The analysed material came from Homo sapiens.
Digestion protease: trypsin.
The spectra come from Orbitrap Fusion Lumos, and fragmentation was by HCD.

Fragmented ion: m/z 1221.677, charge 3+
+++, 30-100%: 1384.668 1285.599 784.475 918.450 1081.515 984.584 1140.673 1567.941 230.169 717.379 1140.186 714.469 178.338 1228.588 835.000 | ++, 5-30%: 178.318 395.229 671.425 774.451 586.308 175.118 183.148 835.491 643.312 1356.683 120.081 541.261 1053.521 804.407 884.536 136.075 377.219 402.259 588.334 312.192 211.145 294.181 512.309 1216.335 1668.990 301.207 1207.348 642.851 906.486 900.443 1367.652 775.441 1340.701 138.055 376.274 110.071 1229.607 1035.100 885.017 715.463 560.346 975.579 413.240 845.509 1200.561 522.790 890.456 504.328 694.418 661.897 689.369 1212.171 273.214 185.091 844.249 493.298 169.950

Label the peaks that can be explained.
175.118: y(1) +R, 774.451: y(6), 984.584: y(8) +PI, 671.425: y(9)^2+ +K[TMT6plex], 1567.941: y(11) +PE, 784.475: y(11)^2+, 1668.990: y(12) +T, 835.000: y(12)^2+, 884.536: y(13)^2+ +V, 1035.100: y(16)^2+ +TTV, 1140.186: y(18)^2+ +PL, 301.207: b(1) +[TMT6plex]-A, 402.259: b(2) +T, 588.334: b(3) +W, 717.379: b(4) +E, 804.407: b(5) +S, 918.450: b(6) +N, 1081.515: b(7) +Y, 1228.588: b(8) +F, 1285.599: b(9) +G, 1384.668: b(10) +V, 975.579: y(15)-H2O^2+, 900.443: b(6)-H2O, 1367.652: b(10)-NH3, 273.214: a(1), 560.346: a(3), 890.456: a(6), 1053.521: a(7), 1356.683: a(10), 183.148: int. PL-CO, 211.145: int. PL, 294.181: int. PLT-H2O, 312.192: int. PLT, 413.240: int. PLTT, 512.309: int. PLTTV, 120.081: imm(F), 136.075: imm(Y), 230.169: tag ion

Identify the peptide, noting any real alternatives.
[TMT6plex]-ATWESNYFGVPLTTVVTPEK[TMT6plex]PIPIFIER
Certainty: confident

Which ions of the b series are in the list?
b1, b2, b3, b4, b5, b6, b7, b8, b9 and b10.

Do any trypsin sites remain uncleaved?
No, none.

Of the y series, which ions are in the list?
y1, y6, y8, y9, y11, y12, y13, y16 and y18.